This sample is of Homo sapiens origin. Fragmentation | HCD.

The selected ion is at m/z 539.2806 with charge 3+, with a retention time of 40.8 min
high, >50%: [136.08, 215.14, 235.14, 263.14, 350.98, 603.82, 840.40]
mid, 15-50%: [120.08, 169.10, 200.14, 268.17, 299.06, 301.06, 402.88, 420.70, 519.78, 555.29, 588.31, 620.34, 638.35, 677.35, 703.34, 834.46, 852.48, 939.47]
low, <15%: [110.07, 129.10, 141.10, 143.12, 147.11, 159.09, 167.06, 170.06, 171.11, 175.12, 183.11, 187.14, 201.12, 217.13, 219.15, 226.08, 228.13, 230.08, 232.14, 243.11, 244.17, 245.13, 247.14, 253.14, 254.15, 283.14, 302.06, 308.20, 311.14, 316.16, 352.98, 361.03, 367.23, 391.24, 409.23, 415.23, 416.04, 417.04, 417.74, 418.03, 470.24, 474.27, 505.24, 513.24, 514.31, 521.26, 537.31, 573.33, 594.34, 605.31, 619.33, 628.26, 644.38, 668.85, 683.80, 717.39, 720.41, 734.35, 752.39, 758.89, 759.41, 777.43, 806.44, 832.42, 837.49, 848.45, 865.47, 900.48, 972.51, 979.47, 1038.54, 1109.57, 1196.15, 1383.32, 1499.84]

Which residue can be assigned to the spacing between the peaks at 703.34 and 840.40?
Delta = 137.06; match: histidine (H) (residue mass 137.06).

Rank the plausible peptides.
VYFPAVVHDNLGER
P(correct): 99%

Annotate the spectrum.
110.07: Imm-H
120.08: Imm-F
136.08: Imm-Y
141.10: internal PA-CO
143.12: internal AV-CO
169.10: internal PA
171.11: internal AV
175.12: y1
200.14: internal NL-CO
228.13: internal NL
230.08: internal DN
235.14: a2
245.13: b2-H2O
263.14: b2
268.17: internal PAV
283.14: internal YF-CO
311.14: internal YF
367.23: internal PAVV
402.88: y11+++
415.23: internal FPAV
420.70: y7++
470.24: y8++
474.27: y4
519.78: y9++
555.29: y10++
588.31: y5
603.82: y11++
677.35: y12++
703.34: y6
758.89: y13++
840.40: y7
939.47: y8
1038.54: y9
1109.57: y10